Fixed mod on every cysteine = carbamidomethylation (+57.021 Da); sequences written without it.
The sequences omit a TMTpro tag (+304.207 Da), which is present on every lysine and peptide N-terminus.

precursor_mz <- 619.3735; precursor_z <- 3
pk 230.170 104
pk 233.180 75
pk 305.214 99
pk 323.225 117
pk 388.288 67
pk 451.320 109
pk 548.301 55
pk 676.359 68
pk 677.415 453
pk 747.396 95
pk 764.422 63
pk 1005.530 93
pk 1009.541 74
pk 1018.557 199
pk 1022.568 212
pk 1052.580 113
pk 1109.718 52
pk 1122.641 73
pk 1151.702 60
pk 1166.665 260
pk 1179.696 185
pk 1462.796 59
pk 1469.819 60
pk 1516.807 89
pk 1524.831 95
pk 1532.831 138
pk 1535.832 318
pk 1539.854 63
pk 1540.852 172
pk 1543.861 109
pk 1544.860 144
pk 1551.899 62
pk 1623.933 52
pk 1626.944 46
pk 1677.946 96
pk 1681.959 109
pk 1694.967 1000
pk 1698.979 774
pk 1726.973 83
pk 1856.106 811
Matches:
- NEQAKPEK (prob. 90%)
Elemental formula: C63[13C]21H141N15[15N]6O24
Mass error: +0.1 ppm
Backbone bonds with an ion: 5 of 7
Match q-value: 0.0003
From protein: RING-type E3 ubiquitin transferase (Pja1, A0A8I6AEG5)
Location: 320-327
Precursor neutral mass: 1855.099 Da
Marked peaks:
m/z 305.214: intact tag
m/z 451.320: y(1)
m/z 548.301: b(2)
m/z 676.359: b(3)
m/z 677.415: y(3)
m/z 747.396: b(4)
m/z 1109.718: y(4)
m/z 1151.702: a(5)
m/z 1179.696: b(5)
m/z 1856.106: parent

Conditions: Species: Rattus norvegicus. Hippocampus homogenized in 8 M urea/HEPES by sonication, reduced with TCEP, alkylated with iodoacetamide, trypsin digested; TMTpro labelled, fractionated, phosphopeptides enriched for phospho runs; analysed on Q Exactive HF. Recorded for this sample: material: hippocampus; time: aged (70 weeks old at start); tmt mix: ethanol gavage and water gavage rats; fraction: 2. Digestion was done with trypsin. Instrument of acquisition: Q Exactive HF.